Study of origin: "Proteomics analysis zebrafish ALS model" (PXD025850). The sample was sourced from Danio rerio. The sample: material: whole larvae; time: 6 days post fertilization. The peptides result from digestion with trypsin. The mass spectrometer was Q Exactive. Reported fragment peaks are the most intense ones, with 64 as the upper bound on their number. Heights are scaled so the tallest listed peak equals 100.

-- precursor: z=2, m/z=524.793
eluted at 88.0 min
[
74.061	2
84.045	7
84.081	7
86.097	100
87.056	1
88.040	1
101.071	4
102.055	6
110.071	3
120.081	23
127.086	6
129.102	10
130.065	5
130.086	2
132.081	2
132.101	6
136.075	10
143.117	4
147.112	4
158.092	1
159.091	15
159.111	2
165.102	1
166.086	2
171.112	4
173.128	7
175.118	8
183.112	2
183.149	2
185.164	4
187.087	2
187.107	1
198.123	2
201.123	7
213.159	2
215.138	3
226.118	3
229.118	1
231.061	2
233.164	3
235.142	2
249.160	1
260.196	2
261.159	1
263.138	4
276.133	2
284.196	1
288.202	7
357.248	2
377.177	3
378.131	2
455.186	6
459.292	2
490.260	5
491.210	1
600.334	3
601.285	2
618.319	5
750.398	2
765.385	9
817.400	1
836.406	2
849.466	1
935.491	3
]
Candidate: LGIFQLSDR
Probability: 99%
Elemental formula: C47H77N13O14; Source protein: lysozyme (wu:fj19g03, A0A8M9QGP2); Position in protein: 230-238; Order taken from the database: S7-D8
Fragment annotation:
[
74.061	2 "unknown"
84.045	7 "imm. Q-NH3"
84.081	7 "unknown"
86.097	100 "imm. L/I"
87.056	1 "unknown"
88.040	1 "imm. D"
101.071	4 "imm. Q"
102.055	6 "unknown"
110.071	3 "unknown"
120.081	23 "imm. F"
127.086	6 "unknown"
129.102	10 "unknown"
130.065	5 "unknown"
130.086	2 "unknown"
132.081	2 "unknown"
132.101	6 "unknown"
136.075	10 "unknown"
143.117	4 "a(2)+"
147.112	4 "unknown"
158.092	1 "y(1)-NH3+"
159.091	15 "unknown"
159.111	2 "unknown"
165.102	1 "unknown"
166.086	2 "unknown"
171.112	4 "b(2)+"
173.128	7 "int. LS-CO"
175.118	8 "y(1)+"
183.112	2 "int. LS-H2O"
183.149	2 "unknown"
185.164	4 "unknown"
187.087	2 "unknown"
187.107	1 "unknown"
198.123	2 "unknown"
201.123	7 "int. LS"
213.159	2 "unknown"
215.138	3 "unknown"
226.118	3 "unknown"
229.118	1 "unknown"
231.061	2 "unknown"
233.164	3 "int. IF-CO"
235.142	2 "unknown"
249.160	1 "unknown"
260.196	2 "unknown"
261.159	1 "int. IF"
263.138	4 "unknown"
276.133	2 "int. FQ"
284.196	1 "b(3)+"
288.202	7 "unknown"
357.248	2 "unknown"
377.177	3 "y(3)+"
378.131	2 "unknown"
455.186	6 "unknown"
459.292	2 "unknown"
490.260	5 "y(4)+"
491.210	1 "unknown"
600.334	3 "unknown"
601.285	2 "unknown"
618.319	5 "y(5)+"
750.398	2 "unknown"
765.385	9 "y(6)+"
817.400	1 "unknown"
836.406	2 "unknown"
849.466	1 "unknown"
935.491	3 "y(8)+"
]